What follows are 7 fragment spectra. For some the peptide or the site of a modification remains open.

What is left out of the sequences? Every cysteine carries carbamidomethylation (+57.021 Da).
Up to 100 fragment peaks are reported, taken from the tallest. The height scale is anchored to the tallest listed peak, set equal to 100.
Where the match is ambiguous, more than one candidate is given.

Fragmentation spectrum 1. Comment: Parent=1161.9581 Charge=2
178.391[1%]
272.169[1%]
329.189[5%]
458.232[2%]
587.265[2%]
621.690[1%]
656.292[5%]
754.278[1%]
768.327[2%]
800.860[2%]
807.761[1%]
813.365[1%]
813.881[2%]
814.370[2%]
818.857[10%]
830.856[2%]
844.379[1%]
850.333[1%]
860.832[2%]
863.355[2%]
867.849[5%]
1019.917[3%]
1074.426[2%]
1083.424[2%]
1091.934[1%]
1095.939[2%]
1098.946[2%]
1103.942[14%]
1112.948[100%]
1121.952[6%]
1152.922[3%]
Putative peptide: none found

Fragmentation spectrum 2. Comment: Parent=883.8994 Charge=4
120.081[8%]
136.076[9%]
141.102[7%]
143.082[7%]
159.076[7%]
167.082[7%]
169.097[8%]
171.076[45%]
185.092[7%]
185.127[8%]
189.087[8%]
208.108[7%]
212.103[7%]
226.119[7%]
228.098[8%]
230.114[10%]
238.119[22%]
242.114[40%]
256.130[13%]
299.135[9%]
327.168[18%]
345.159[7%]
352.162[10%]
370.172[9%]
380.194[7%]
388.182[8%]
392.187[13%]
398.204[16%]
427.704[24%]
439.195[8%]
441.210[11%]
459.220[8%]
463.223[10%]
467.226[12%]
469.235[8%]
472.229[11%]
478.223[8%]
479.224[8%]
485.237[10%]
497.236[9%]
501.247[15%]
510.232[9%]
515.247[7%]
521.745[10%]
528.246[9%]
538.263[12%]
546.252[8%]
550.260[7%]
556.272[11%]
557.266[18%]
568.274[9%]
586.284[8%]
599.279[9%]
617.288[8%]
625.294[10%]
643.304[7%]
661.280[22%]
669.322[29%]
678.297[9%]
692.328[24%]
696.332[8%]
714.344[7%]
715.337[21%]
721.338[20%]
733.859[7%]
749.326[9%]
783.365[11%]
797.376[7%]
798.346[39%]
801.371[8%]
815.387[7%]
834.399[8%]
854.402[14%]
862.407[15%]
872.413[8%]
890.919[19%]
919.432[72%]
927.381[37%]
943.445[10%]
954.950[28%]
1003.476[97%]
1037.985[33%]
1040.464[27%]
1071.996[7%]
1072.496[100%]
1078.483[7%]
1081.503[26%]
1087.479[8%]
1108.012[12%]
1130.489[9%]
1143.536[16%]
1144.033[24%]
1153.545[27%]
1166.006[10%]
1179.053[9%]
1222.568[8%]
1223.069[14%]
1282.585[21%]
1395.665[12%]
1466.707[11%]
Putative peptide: STAPSAAASASASAAASS(ph)PAGGGAEALELLEHCGVCR(+10)
Confidence in the match: 0.95
Alternatives: none in contention
Chemical formula: C133[13C]6H229N40[15N]4O57PS2
Calculated monoisotopic mass: 3531.5635 Da
Bond coverage: 23 of 36
Fragment annotation: 141.102 (int(AP-CO)), 143.082 (int(AA)), 159.076 (int(SA)), 167.082 (int(PS-H2O)), 169.097 (int(AP)), 171.076 (b2-H2O+), 185.092 (int(PS)), 185.127 (y1+), 189.087 (b2+), 212.103 (int(SAA-H2O)), 226.119 (int(PAG)), 230.114 (int(SAA)), 238.119 (int(APS-H2O)), 242.114 (b3-H2O+), 256.130 (int(APS)), 327.168 (int(APSA)), 345.159 (y2+), 380.194 (int(LEH)), 398.204 (int(PSAAA)), 485.237 (int(PSAAAS)), 497.236 (b6-H2O+), 501.247 (y4+), 515.247 (b6+), 556.272 (y14+++), 568.274 (b7-H2O+), 586.284 (b7+), 661.280 (y5+), 669.322 (y19+++), 733.859 (y12++), 797.376 (b10-H2O+), 798.346 (y6+), 815.387 (b10+), 862.407 (y15++), 890.919 (y16++), 919.432 (y17++), 927.381 (y7+), 954.950 (y18++), 1003.476 (y19++), 1037.985 (y20-H3PO4++), 1040.464 (y8+), 1081.503 (y21-H3PO4++), 1130.489 (y21++), 1153.545 (y9+), 1166.006 (y22++), 1282.585 (y10+), 1395.665 (y11+), 1466.707 (y12+)

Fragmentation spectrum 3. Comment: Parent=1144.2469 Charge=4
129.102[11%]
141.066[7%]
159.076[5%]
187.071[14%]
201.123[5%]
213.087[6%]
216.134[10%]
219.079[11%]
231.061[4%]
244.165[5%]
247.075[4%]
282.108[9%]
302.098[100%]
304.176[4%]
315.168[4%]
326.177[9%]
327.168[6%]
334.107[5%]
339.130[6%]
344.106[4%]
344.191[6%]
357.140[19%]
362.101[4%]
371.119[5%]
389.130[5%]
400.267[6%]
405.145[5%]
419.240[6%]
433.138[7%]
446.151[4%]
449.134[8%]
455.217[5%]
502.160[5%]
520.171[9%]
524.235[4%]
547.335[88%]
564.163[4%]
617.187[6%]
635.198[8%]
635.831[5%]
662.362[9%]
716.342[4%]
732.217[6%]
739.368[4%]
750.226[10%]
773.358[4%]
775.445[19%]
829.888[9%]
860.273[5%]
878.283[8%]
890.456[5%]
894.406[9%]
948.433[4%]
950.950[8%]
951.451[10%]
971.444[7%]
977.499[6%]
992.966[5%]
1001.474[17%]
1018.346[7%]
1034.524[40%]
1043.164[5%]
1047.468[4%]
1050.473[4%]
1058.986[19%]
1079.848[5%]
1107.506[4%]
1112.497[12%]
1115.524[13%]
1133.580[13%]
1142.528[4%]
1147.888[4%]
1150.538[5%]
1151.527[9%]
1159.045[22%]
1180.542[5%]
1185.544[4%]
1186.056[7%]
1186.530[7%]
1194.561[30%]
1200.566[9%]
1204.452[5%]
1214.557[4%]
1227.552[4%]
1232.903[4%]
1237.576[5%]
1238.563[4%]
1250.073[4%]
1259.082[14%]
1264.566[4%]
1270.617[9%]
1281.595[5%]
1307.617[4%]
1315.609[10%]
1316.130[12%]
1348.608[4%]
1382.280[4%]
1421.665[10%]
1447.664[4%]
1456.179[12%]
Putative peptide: ADDMSDDQGTSVQSKS(ph)PDLEASLDTLENNCHVGSDIDFRPK
Confidence in the match: 0.90
Alternatives: none in contention
Chemical formula: C183H290N53O78PS2
Calculated monoisotopic mass: 4572.9534 Da
Bond coverage: 27 of 40
Fragment annotation: 129.102 (y1-H2O+), 159.076 (a2+), 187.071 (b2+), 201.123 (int(SL)), 213.087 (int(PD)), 216.134 (int(SK)), 219.079 (int(MS)), 231.061 (int(DD)), 244.165 (y2+), 247.075 (int(DM)), 302.098 (b3+), 304.176 (int(FR)), 315.168 (int(SVQ)), 326.177 (int(QSK-H2O)), 334.107 (int(DMS)), 344.191 (int(QSK)), 362.101 (int(DDM)), 400.267 (y3+), 405.145 (a4+), 433.138 (b4+), 446.151 (int(SDDQ)), 449.134 (int(DDMS)), 455.217 (int(PDLE)), 502.160 (b5-H2O+), 520.171 (b5+), 547.335 (y4+), 617.187 (b6-H2O+), 635.198 (b6+), 635.831 (y11++), 662.362 (y5+), 732.217 (b7-H2O+), 750.226 (b7+), 775.445 (y6+), 829.888 (y14++), 860.273 (b8-H2O+), 878.283 (b8+), 894.406 (y15++), 950.950 (y16++), 951.451 (y16++ M+1), 977.499 (y8+), 992.966 (y17-NH3++), 1001.474 (y17++), 1018.346 (b10-H2O+), 1034.524 (y9+), 1050.473 (y18-NH3++), 1058.986 (y18++), 1115.524 (y19++), 1133.580 (y10+), 1150.538 (y20-NH3++), 1159.045 (y20++), 1185.544 (y21-H2O++), 1186.056 (y21-NH3++), 1194.561 (y21++), 1204.452 (b12-H2O+), 1232.903 (y33+++), 1250.073 (y22-H2O++), 1259.082 (y22++), 1315.609 (y23++), 1316.130 (y23++ M+1), 1421.665 (y25++), 1456.179 (y26-H3PO4++)

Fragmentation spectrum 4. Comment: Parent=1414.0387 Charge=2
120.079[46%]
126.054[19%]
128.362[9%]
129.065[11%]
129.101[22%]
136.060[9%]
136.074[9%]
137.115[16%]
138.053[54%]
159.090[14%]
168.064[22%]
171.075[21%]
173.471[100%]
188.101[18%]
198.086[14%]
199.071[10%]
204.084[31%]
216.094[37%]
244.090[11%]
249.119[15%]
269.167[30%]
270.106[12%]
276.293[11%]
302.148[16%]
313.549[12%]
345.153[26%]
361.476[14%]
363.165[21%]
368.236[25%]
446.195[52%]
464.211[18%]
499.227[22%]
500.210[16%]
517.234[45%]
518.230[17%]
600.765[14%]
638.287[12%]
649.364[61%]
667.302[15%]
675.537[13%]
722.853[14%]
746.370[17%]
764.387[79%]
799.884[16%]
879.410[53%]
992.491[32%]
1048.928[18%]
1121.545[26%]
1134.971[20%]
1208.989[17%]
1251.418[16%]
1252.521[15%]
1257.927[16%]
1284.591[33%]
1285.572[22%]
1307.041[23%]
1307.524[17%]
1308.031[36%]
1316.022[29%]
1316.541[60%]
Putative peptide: NTFTAWS(ph)DEES(ph)DYEIDDR(+10)DVNK(+8)
Confidence in the match: 0.90
Alternatives: none in contention
Chemical formula: C100[13C]12H163N23[15N]6O52P2
Calculated monoisotopic mass: 2826.0702 Da
Bond coverage: 11 of 21
Fragment annotation: 120.079 (Imm-F), 136.074 (Imm-Y), 137.115 (y1-H2O+), 159.090 (Imm-W), 188.101 (a2+), 198.086 (b2-H2O+), 199.071 (b2-NH3+), 216.094 (b2+), 249.119 (int(TF)), 269.167 (y2+), 345.153 (b3-H2O+), 363.165 (b3+), 368.236 (y3+), 446.195 (b4-H2O+), 464.211 (b4+), 517.234 (b5-H2O+), 518.230 (b5-NH3+), 649.364 (y5+), 746.370 (y6-H2O+), 764.387 (y6+), 879.410 (y7+), 992.491 (y8+), 1121.545 (y9+), 1284.591 (y10+), 1308.031 (y21-H3PO4++)

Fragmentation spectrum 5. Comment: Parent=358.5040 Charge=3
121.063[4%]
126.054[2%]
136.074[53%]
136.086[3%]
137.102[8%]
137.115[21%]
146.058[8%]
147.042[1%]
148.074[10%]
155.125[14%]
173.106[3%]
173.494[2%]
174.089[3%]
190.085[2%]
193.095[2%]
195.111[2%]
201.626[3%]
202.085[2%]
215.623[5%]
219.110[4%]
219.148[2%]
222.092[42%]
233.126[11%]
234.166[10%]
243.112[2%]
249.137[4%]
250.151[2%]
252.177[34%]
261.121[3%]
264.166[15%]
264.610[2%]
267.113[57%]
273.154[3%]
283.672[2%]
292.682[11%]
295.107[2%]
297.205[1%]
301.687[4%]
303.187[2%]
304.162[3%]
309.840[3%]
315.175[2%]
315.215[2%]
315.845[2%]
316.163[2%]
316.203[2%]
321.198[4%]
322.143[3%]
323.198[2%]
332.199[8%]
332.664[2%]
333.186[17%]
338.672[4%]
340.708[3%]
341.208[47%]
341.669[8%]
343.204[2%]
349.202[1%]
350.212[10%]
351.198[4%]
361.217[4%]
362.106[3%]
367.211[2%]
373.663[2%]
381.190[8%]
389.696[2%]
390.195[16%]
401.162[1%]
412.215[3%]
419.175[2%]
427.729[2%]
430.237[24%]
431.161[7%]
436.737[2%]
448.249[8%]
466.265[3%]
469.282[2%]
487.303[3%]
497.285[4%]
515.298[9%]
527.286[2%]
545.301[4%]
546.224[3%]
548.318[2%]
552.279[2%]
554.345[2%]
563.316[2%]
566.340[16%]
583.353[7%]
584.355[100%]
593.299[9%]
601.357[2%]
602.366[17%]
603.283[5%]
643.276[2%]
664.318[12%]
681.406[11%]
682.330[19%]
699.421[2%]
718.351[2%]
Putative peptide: MYPPR(+10)S(ph)PK(+8)
Confidence in the match: 0.99
Alternatives: none in contention
Chemical formula: C32[13C]12H71N6[15N]6O14PS
Calculated monoisotopic mass: 1072.4896 Da
Bond coverage: 5 of 7
Fragment annotation: 136.074 (Imm-Y), 137.115 (y1-H2O+), 155.125 (y1+), 195.111 (int(PP)), 233.126 (int(YP-CO)), 234.166 (y2-H2O+), 252.177 (y2+), 261.121 (int(YP)), 264.166 (int(PR(+10))), 267.113 (a2+), 292.682 (y5-H3PO4++), 295.107 (b2+), 321.198 (y3-H3PO4+), 332.664 (y5-H2O++), 341.208 (y6-H3PO4++), 341.669 (y5++), 361.217 (int(PPR(+10))), 381.190 (y6-H2O++), 390.195 (y6++), 401.162 (y3-H2O+), 419.175 (y3+), 431.161 (int(PR(+10)S(ph))), 487.303 (y4-H3PO4+), 584.355 (y5-H3PO4+), 664.318 (y5-H2O+), 681.406 (y6-H3PO4+), 682.330 (y5+)

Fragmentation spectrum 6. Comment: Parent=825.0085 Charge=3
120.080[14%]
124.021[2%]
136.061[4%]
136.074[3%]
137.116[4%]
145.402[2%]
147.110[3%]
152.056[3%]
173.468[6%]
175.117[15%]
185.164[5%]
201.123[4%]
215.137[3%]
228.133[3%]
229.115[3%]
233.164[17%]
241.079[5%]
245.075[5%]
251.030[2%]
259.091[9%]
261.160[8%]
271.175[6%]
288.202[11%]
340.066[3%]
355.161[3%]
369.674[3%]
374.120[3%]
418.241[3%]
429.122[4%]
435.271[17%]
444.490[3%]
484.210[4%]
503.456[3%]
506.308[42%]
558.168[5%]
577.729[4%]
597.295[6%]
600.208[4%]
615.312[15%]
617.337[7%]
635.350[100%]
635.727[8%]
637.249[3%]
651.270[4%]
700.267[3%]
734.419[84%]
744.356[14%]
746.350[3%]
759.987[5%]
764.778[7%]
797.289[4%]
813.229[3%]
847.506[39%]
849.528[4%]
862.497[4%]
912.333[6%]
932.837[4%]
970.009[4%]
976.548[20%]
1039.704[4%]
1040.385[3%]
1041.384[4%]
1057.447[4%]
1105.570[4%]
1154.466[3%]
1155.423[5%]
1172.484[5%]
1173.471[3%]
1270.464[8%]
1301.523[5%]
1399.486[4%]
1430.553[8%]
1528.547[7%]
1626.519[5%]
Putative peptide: FLGS(ph)DLES(ph)EDDEELVEAFLR
Confidence in the match: 0.99
Alternatives: none in contention
Chemical formula: C101H155N23O45P2
Calculated monoisotopic mass: 2472.0023 Da
Bond coverage: 11 of 19
Fragment annotation: 120.080 (Imm-F), 175.117 (y1+), 201.123 (int(DL-CO)), 229.115 (int(DL)), 233.164 (a2+), 241.079 (int(EE-H2O)), 245.075 (int(ED)), 259.091 (int(EE)), 261.160 (b2+), 271.175 (y2-NH3+), 288.202 (y2+), 374.120 (int(DEE)), 418.241 (y3-NH3+), 435.271 (y3+), 506.308 (y4+), 600.208 (b5+), 615.312 (b6-H3PO4+), 617.337 (y5-H2O+), 635.350 (y5+), 734.419 (y6+), 744.356 (b7-H3PO4+), 847.506 (y7+), 976.548 (y8+), 1040.385 (b9-H3PO4+), 1041.384 (b9-H3PO4+ M+1), 1105.570 (y9+), 1154.466 (y19-H2O++), 1155.423 (b10-H3PO4+), 1270.464 (b11-H3PO4+), 1399.486 (b12-H3PO4+), 1528.547 (b13-H3PO4+), 1626.519 (b13+)

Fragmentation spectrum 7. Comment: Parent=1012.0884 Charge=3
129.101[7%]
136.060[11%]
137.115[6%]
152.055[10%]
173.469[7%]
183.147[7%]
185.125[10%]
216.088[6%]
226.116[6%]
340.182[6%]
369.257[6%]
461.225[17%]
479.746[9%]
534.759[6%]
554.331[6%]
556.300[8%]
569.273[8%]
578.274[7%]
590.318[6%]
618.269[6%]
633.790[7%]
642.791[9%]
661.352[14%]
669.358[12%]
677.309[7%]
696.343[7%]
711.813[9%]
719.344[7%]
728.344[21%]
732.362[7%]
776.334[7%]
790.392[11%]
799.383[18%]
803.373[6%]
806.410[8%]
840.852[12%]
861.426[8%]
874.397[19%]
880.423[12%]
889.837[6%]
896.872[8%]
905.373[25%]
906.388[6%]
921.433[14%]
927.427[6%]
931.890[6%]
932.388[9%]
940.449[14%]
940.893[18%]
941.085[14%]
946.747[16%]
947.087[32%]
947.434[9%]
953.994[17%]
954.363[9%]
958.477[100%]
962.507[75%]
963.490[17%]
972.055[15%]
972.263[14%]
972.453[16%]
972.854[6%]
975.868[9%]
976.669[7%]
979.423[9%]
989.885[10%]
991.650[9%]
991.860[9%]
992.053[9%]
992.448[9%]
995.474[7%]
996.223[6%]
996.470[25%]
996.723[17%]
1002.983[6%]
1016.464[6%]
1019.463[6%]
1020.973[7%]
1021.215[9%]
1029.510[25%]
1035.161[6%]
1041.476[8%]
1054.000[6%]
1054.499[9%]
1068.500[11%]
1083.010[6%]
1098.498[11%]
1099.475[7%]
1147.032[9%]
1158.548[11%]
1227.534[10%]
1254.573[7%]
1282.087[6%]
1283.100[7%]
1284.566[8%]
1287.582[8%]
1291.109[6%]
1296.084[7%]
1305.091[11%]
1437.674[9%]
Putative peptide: RVIGQDHDFSES(ph)S(ph)EEEAPAEASSGALR
Confidence in the match: 0.70
Alternatives: RVIGQDHDFS(ph)ESS(ph)EEEAPAEASSGALR - 0.20; RVIGQDHDFS(ph)ES(ph)SEEEAPAEASSGALR - 0.05
Fragment annotation under the best match: 185.125 (b3++), 369.257 (b3+), 461.225 (b8++), 479.746 (y10++), 534.759 (b9++), 554.331 (b5+), 569.273 (b10-H2O++), 578.274 (b10++), 590.318 (y6+), 633.790 (b11-H2O++), 642.791 (b11++), 661.352 (y7+), 669.358 (b6+), 677.309 (b12-H3PO4++), 790.392 (y8+), 806.410 (b7+), 861.426 (y9+), 889.837 (b15-H3PO4++), 921.433 (b8+), 940.449 (y10-H2O+), 954.363 (b16-H3PO4++), 958.477 (y10+), 979.423 (prec-H3PO4+++), 989.885 (b17-H3PO4++), 1029.510 (y11+), 1068.500 (b9+), 1158.548 (y12+), 1284.566 (b11+), 1287.582 (y13+)

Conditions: The sample originates from Homo sapiens. Spectra from Orbitrap Fusion.